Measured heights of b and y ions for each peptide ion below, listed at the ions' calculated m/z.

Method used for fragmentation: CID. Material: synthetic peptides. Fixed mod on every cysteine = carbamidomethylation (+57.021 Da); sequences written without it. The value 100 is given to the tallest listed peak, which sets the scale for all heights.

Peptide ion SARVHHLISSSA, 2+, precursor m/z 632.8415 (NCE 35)
177.0870 1 y2
264.1190 2 y3
315.1775 10 b3
344.6855 24 b6++
351.1510 8 y4
401.2275 77 b7++
414.2459 7 b4
426.2221 1 y8++
457.7696 100 b8++
464.2351 26 y5
475.7563 3 y9++
501.2856 39 b9++
544.8016 27 b10++
551.3049 58 b5
577.3192 14 y6
588.3176 75 b11++
688.3638 48 b6
714.3781 36 y7
801.4478 50 b7
851.4370 8 y8
914.5319 42 b8
950.5054 4 y9
1001.5639 3 b9
1088.5959 1 b10

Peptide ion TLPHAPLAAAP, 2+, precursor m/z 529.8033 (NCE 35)
187.1077 9 y2
215.1390 3 b2
258.1448 1 y3
260.6476 1 b5++
309.1739 1 b6++
312.1918 1 b3
329.1819 1 y4
374.2110 1 y8++
401.2345 2 b8++
422.7374 6 y9++
436.7531 9 b9++
442.2660 2 y5
449.2507 3 b4
472.2716 100 b10++
479.2794 2 y10++
520.2878 50 b5
539.3188 2 y6
617.3406 1 b6
730.4246 2 b7
801.4617 5 b8
844.4676 8 y9
872.4988 30 b9
943.5359 88 b10

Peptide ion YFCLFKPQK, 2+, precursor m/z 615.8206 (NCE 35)
275.1714 2 y2
311.1390 18 b2
324.1974 1 y5++
372.2242 46 y3
430.2122 1 b6++
460.7548 87 y7++
471.1697 48 b3
478.7386 1 b7++
500.3191 37 y4
534.2889 43 y8++
542.7679 1 b8++
584.2537 17 b4
647.3875 70 y5
731.3221 19 b5
760.4716 62 y6
859.4171 4 b6
920.5023 100 y7
956.4698 2 b7
1067.5707 4 y8
1084.5284 16 b8

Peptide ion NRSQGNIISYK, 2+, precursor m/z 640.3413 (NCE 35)
271.1513 5 b2
272.1353 1 b5++
310.1761 25 y2
312.1918 7 y5++
329.1568 1 b6++
358.1833 3 b3
369.2133 2 y6++
385.6988 9 b7++
397.2082 66 y3
442.2408 3 b8++
485.7569 9 b9++
486.2419 13 b4
505.2693 17 y9++
510.2922 28 y4
543.2634 4 b5
567.2885 6 b10++
583.3198 6 y10++
623.3763 53 y5
657.3063 16 b6
737.4192 2 y6
770.3904 48 b7
794.4407 8 y7
883.4744 100 b8
922.4993 3 y8
970.5065 52 b9
1009.5313 14 y9
1133.5698 45 b10
1165.6324 1 y10

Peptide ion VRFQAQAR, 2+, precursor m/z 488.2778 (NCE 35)
175.1190 23 y1
223.1295 1 y4++
246.1561 7 y2
256.1768 15 b2
266.1555 1 b4++
287.1588 1 y5++
301.6741 4 b5++
360.6930 2 y6++
365.7034 2 b6++
374.2146 10 y3
401.2219 4 b7++
403.2452 7 b3
438.7436 11 y7++
445.2518 27 y4
531.3038 14 b4
573.3104 20 y5
602.3409 20 b5
720.3787 100 y6
730.3995 35 b6
801.4366 39 b7

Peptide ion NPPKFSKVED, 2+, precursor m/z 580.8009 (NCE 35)
212.1030 4 b2
263.0874 5 y2
289.1450 1 y5++
292.6632 1 b5++
309.1557 3 b3
336.1792 1 b6++
362.1558 5 y3
400.2267 2 b7++
426.7267 2 y7++
437.2507 2 b4
449.7609 4 b8++
475.2531 61 y8++
490.2508 4 y4
514.2822 41 b9++
523.7795 100 y9++
584.3191 1 b5
671.3511 3 b6
724.3512 18 y6
799.4461 11 b7
852.4462 11 y7
898.5145 15 b8
949.4989 40 y8
1027.5571 1 b9
1046.5516 1 y9

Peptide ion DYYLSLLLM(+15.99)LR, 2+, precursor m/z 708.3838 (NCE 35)
279.0975 7 b2
288.2030 27 y2
435.2384 66 y3
442.1609 30 b3
548.3225 100 y4
555.2449 22 b4
569.3386 23 y9++
642.2770 14 b5
650.8703 4 y10++
661.4066 64 y5
755.3610 17 b6
774.4906 23 y6
861.5226 59 y7
868.4451 64 b7
974.6067 30 y8
981.5292 49 b8
1128.5646 37 b9
1137.6700 7 y9
1241.6487 37 b10